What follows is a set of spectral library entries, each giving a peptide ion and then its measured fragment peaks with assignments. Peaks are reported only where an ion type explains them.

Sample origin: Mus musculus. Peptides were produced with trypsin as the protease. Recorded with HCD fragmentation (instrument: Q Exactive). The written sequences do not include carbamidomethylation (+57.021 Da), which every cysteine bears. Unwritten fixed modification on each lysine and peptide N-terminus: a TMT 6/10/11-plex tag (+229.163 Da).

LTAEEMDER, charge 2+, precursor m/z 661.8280
102.0555 [4%][imm E] 104.0532 [2%][imm M] 112.0874 [5%][imm R-NH3] 157.1084 [2%][y1-H2O]
158.0926 [8%][y1-NH3] 175.1191 [46%][y1] 217.0819 [2%][internal DE-CO] 230.1704 [52%][tag ion]
245.0771 [3%][internal DE] 247.0749 [2%][internal MD] 286.1512 [8%][y2-H2O] 287.1353 [10%][y2-NH3]
304.1617 [100%][y2] 315.2597 [12%][a1] 343.2543 [18%][b1] 402.1623 [2%][y3-NH3]
426.2915 [2%][b2-H2O] 444.3022 [12%][b2] 515.3398 [9%][b3] 550.2300 [3%][y4]
616.3862 [3%][a4] 644.3816 [18%][b4] 679.2714 [4%][y5] 745.4296 [3%][a5]
773.4247 [17%][b5] 879.3518 [3%][y7] 904.4658 [4%][b6] 980.3981 [4%][y8]
1019.4922 [20%][b7]
Assignment confidence: 99%

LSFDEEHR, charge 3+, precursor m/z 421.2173
102.0553 [20%][imm E] 110.0715 [29%][imm H] 112.0872 [5%][imm R-NH3] 120.0809 [100%][imm F]
156.5925 [14%][y2²⁺] 157.1083 [3%][y1-H2O] 158.0923 [7%][y1-NH3] 175.1188 [48%][y1]
212.1084 [10%][y3-H2O²⁺] 217.0817 [3%][internal DE-CO] 230.1700 [35%][tag ion] 245.0768 [2%][internal DE]
249.0980 [9%][internal EH-H2O] 267.1083 [3%][internal EH] 276.6296 [9%][y4-H2O²⁺] 278.1246 [3%][y6³⁺]
294.1670 [7%][y2-H2O] 295.1512 [3%][y2-NH3] 312.1774 [37%][y2] 315.2592 [18%][a1]
343.2539 [38%][b1] 402.2912 [13%][a2] 412.2755 [16%][b2-H2O] 423.2084 [6%][y3-H2O]
430.2859 [57%][b2] 441.2202 [10%][y3] 549.3593 [7%][a3] 552.2525 [8%][y4-H2O]
559.3454 [3%][b3-H2O] 570.2621 [10%][y4] 577.3542 [10%][b3] 685.2889 [6%][y5]
692.3807 [20%][b4] 821.4223 [3%][b5]
Assignment confidence: 99%